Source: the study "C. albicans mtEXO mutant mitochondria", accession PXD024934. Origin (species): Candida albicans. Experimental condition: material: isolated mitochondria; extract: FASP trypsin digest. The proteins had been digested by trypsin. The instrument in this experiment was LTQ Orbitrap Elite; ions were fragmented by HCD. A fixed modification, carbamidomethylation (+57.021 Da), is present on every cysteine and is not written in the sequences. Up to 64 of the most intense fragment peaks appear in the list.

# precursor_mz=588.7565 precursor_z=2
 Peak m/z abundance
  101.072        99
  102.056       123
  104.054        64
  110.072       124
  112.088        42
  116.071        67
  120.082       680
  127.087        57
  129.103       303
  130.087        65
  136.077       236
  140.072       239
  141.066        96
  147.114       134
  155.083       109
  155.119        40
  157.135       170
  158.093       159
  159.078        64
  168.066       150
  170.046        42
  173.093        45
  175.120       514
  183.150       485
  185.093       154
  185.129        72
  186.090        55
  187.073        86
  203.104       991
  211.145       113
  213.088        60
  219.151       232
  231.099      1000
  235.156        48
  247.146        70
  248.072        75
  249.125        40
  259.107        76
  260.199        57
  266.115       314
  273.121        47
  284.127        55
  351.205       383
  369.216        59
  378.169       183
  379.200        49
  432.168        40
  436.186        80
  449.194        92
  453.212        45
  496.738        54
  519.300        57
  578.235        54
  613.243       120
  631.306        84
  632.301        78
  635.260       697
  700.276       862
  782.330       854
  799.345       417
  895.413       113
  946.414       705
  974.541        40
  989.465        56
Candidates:
* TEFVSCYDR [99%]
Backbone bonds with an ion: 6 of 8
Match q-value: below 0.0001
Protein: Endonuclease (CAALFM_C500280CA, Q5A4X9)
Order not fixed by the main ion series: T1-E2, Y7-D8
Assignments: imm(E) = 102.056, imm(R-NH3) = 112.088, imm(F) = 120.082, imm(Y) = 136.077, y1-NH3 = 158.093, y1 = 175.120, a2 = 203.104, b2-H2O = 213.088, internal FV-CO = 219.151, b2 = 231.099, internal FV = 247.146, internal SC = 248.072, y2-NH3 = 273.121, b3 = 378.169, y3-NH3 = 436.186, y3 = 453.212, y4 = 613.243, y5 = 700.276, y6 = 799.345, y7 = 946.414